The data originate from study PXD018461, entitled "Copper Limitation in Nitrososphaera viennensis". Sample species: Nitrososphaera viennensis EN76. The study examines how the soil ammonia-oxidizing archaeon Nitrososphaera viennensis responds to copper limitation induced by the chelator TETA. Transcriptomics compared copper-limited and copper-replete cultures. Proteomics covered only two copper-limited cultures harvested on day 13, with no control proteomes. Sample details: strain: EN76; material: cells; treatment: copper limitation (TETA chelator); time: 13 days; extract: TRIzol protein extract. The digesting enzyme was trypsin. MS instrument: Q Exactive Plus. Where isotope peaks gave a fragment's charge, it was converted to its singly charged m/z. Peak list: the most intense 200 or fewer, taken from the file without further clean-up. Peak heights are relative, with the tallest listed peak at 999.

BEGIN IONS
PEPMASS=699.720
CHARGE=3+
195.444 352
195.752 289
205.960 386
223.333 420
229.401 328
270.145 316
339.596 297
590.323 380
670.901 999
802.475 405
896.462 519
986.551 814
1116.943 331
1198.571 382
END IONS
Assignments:
mz,ion
590.32,y5
802.48,y7 +VL
986.55,y9 +PS
896.46,b9
Proposed sequence: FGAHVIGVDKSPSVLESARK
How sure: 0.60
Measured neutral mass: 2096.138 Da